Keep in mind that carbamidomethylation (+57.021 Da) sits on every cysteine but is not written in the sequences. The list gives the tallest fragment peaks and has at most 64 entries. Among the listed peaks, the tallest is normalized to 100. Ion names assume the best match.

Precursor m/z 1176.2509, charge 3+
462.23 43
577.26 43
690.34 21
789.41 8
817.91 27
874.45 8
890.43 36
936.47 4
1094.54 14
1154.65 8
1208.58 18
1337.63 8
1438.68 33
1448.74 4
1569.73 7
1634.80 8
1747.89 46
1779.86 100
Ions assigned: 1779.86: y16, 1747.89: b15, 577.26: y5, 462.23: y4, 890.43: y16(2+), 1438.68: y13, 817.91: b14(2+), 690.34: y6, 1208.58: y11, 1094.54: y10, 874.45: b15(2+), 1154.65: b10, 1634.80: b14, 789.41: y7, 1337.63: y12, 1569.73: y14, 936.47: y8, 1448.74: b12
Proposed peptides: {"AIKDIKEQEVYMGEIPLMTENGTFVIN(+0.98)GTER": 0.90}
PTMs: deamidation on N27
Molecular formula: C154H248N38O52S2
Calculated mass: 3525.7371 Da
Error: -1.8 ppm
Share of listed intensity explained: 100%
Backbone bonds with an ion: 14 of 30
Protein match: DNA-directed RNA polymerase subunit beta (rpoB, Q88QP2)
Residues: 117-147
Organism: Pseudomonas putida

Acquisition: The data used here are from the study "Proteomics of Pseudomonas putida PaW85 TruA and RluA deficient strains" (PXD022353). The sample was sourced from Pseudomonas putida KT2440. The protease used was trypsin. Measured on LTQ Orbitrap XL.